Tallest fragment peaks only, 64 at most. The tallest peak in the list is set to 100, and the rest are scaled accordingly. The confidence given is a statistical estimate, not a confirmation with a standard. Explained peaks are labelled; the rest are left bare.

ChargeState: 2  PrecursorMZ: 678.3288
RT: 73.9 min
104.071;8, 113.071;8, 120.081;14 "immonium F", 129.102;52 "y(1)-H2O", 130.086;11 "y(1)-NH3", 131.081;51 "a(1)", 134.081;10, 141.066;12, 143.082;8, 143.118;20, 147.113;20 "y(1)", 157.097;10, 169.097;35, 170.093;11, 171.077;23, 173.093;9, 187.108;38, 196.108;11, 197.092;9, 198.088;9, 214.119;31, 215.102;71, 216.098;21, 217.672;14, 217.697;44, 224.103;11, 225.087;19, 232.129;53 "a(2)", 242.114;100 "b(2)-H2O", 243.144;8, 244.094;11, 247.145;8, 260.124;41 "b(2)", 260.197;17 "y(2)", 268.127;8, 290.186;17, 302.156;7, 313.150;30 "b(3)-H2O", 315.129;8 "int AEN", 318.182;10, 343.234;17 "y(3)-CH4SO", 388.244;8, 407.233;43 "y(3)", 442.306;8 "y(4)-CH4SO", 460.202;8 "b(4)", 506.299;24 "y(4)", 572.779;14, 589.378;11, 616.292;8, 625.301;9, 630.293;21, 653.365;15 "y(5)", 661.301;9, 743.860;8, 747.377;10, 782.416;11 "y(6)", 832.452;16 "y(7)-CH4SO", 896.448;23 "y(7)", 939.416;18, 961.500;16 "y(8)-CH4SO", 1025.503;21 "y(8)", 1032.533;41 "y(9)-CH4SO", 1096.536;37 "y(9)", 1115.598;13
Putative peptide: (+57.02)-TTAENEFVM(+15.99)LK, 70%
Observed mass: 1354.643 Da

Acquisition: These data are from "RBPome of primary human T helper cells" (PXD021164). This one is from Homo sapiens. The sample: material: CD4+ T helper cells (TH0 culture); treatment: no UV crosslinking; extract: oligo-dT RNA interactome capture eluate, RNase treated. Enzyme: trypsin. Which instrument and fragmentation? Q Exactive HF and HCD.